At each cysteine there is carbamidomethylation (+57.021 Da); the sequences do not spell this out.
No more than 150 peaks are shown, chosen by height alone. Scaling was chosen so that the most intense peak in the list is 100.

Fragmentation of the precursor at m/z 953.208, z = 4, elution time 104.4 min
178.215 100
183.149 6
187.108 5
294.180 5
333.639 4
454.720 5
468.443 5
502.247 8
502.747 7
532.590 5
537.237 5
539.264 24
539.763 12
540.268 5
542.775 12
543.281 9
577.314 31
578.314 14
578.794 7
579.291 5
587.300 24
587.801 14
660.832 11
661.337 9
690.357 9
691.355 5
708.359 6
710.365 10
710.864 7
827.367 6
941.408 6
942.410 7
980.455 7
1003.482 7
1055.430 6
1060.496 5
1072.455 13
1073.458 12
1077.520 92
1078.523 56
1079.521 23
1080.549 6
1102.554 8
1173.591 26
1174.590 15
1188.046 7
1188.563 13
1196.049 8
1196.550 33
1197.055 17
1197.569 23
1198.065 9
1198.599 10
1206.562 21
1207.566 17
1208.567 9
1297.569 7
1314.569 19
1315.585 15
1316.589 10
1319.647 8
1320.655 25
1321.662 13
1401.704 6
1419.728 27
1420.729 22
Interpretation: K[+114.0429]IGYNPDTVAFVPISGWNGDNMLEPSANMPWFK, 0.90
Molecular formula: C174H253N43O50S2
Monoisotopic mass: 3808.8018 Da
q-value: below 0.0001
Precursor neutral mass: 3808.803 Da
Fragment ions: 294.180: y2, 502.247: b8++, 502.747: b8++ isotope, 539.264: y9++, 539.763: y9++ isotope, 540.268: y9++ 2nd isotope, 542.775: b9-H2O++, 543.281: b9-H2O++ isotope, 577.314: y4, 578.314: y4 isotope, 587.300: b10++, 587.801: b10++ isotope, 660.832: b11++, 661.337: b11++ isotope, 690.357: b5, 691.355: b5 isotope, 708.359: y5, 710.365: b12++, 710.864: b12++ isotope, 1003.482: b8, 1060.496: y9-NH3, 1077.520: y9, 1078.523: y9 isotope, 1079.521: y9 2nd isotope, 1102.554: b9, 1173.591: b10, 1174.590: b10 isotope, 1196.049: y21++, 1206.562: y10, 1207.566: y10 isotope, 1208.567: y10 2nd isotope, 1319.647: y11, 1320.655: b11, 1321.662: b11 isotope, 1401.704: b12-H2O, 1419.728: b12, 1420.729: b12 isotope

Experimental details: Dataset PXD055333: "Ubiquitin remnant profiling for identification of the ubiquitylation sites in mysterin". Origin (species): Homo sapiens. Sample conditions: strain: HEK293T; material: cells; extract: K-ε-GG ubiquitin remnant peptide enrichment. The proteins underwent trypsin digestion. Acquisition: HCD on Orbitrap Fusion Lumos.